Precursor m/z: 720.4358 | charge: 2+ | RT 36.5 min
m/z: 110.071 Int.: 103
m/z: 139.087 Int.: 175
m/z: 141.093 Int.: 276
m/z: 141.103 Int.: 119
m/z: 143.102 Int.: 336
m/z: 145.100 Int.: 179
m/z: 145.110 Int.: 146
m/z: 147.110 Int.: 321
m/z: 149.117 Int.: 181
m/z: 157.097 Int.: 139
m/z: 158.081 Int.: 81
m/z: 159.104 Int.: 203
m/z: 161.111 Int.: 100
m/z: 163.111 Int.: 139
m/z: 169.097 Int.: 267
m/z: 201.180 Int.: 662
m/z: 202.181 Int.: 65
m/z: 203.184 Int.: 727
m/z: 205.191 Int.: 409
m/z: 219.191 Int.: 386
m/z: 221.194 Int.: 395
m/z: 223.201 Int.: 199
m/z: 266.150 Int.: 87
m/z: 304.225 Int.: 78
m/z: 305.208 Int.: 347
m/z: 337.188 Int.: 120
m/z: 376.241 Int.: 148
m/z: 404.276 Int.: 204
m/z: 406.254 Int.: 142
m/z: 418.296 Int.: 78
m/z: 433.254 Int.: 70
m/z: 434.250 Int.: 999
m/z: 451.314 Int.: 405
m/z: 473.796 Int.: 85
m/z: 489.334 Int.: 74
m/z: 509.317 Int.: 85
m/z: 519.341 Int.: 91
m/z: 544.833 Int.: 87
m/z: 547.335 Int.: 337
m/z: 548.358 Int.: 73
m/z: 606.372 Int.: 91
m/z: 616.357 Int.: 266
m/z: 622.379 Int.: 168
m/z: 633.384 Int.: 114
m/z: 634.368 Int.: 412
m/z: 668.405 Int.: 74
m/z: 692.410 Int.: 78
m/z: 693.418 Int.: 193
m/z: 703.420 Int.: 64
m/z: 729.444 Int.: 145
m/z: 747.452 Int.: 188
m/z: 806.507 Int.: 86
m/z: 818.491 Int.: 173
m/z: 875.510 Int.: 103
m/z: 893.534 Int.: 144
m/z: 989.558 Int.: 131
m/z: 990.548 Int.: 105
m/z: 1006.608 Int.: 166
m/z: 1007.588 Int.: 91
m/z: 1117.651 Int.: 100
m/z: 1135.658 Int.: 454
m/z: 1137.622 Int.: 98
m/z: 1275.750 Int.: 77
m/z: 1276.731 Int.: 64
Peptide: [iTRAQ8plex]-ELSLAGNK[iTRAQ8plex], 0.99
Elemental formula: C49[13C]14H110N16[15N]2O19 | Calculated mass: 1438.8605 Da | Intensity explained: 33% | Cleavages seen: 7 of 7 | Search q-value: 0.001 | Measured neutral mass: 1438.857 Da | Residues the ladder does not order: none
Ions assigned:
* 406.254 = a1
* 434.250 = b1
* 451.314 = y1
* 519.341 = a2
* 547.335 = b2
* 606.372 = a3
* 616.357 = b3-H2O
* 622.379 = y3
* 634.368 = b3
* 693.418 = y4
* 729.444 = b4-H2O
* 747.452 = b4
* 806.507 = y5
* 818.491 = b5
* 875.510 = b6
* 893.534 = y6
* 989.558 = b7
* 1006.608 = y7

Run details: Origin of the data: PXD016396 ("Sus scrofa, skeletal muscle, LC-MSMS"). The sample was obtained from Sus scrofa domesticus. Protein cleavage by trypsin. Spectra were recorded on Orbitrap Fusion using HCD fragmentation.